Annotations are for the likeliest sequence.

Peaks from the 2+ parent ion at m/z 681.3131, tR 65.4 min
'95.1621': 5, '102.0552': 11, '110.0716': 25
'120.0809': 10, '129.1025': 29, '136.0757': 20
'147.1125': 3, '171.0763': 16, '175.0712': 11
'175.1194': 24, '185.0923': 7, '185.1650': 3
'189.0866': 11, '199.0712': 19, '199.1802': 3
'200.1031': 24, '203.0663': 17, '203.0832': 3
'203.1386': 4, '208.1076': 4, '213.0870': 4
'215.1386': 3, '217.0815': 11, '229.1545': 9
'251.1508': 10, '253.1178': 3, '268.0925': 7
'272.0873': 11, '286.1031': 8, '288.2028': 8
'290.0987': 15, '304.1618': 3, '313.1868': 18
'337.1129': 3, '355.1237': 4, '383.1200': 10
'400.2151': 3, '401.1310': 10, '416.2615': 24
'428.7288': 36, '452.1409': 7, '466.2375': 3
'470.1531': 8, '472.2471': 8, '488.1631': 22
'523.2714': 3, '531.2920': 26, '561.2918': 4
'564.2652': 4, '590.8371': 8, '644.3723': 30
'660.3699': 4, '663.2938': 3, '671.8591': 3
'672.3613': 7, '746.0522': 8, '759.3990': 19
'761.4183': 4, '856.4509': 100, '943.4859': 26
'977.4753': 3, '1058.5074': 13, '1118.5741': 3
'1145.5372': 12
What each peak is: y1+ (175.1194), y2+ (288.2028), y3+ (416.2615), y4+ (531.2920), y5+ (644.3723), y6+ (759.3990), y7+ (856.4509), y7++ (428.7288), y8+ (943.4859), y8++ (472.2471), y9+ (1058.5074), y10+ (1145.5372), b2+ (217.0815), y10-H2O++ (564.2652), b2-H2O+ (199.0712), b3-H2O+ (286.1031), b4-H2O+ (401.1310), b5-H2O+ (488.1631), a1+ (102.0552), a2+ (189.0866), internal-SS (175.0712), internal-SP (185.0923), internal-SD (203.0663), internal-PD (213.0870), internal-SSD-H2O (272.0873), internal-SSD (290.0987)
Plausible peptides:
1. ESSDSPDLDQLR (99%)
PTMs: none | Theoretical neutral mass: 1360.6107 Da | Precursor mass error: +0.7 ppm | Share of listed intensity explained: 63% | Cleavages seen: 10 of 11 | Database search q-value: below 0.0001 | Measured neutral mass: 1360.612 Da

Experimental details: The biological source of the sample is Nematostella vectensis. Enzymatic digestion was performed using trypsin. Fragmentation by HCD; spectra measured on Q Exactive.